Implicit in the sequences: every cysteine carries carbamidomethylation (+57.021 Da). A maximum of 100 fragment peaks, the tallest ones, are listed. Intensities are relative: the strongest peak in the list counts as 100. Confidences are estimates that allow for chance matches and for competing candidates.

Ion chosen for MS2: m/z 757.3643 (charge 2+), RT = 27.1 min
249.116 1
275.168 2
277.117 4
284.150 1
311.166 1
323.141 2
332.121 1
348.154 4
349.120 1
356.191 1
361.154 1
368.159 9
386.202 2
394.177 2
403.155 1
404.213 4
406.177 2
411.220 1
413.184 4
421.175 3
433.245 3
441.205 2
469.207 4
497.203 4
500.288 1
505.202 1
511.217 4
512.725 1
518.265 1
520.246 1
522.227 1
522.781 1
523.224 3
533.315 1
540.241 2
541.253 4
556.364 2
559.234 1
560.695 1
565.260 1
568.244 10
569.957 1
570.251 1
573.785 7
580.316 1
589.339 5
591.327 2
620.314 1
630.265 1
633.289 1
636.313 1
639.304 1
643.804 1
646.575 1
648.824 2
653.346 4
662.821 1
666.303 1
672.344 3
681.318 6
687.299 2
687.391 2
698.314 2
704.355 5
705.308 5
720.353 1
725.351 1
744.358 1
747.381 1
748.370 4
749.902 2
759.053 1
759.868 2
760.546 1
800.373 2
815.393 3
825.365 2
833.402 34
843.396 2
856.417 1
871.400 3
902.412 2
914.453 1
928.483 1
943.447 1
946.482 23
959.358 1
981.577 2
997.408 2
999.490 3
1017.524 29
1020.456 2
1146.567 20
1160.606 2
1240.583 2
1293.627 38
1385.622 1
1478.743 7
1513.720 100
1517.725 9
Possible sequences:
1. GYFEAIEDGKEAGK - 99%
Monoisotopic mass: 1512.7096 Da
Precursor mass error: +2.9 ppm
Share of listed intensity explained: 70%
Bonds covered: 9 of 13
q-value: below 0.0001
From protein: Uncharacterized protein (SAMN05444388_10484, A0A1M5M8K8)
Protein positions: 12-25
Taxon: Flavobacterium johnsoniae
Neutral mass: 1512.714 Da
Assigned peaks:
275.168	y3
277.117	FE internal
348.154	FEA internal
368.159	b3
386.202	y4-H2O
404.213	y4
469.207	a4
497.203	b4
511.217	YFEA internal
540.241	a5
568.244	b5
573.785	y11 2+
589.339	y6
681.318	b6
704.355	y7
748.370	parent-H2O 2+
815.393	y8-H2O
833.402	y8
928.483	y9-H2O
946.482	y9
1017.524	y10
1146.567	y11
1293.627	y12
1513.720	parent

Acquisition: The sample derives from Flavobacterium johnsoniae. enzyme=trypsin. Instrument = timsTOF Pro.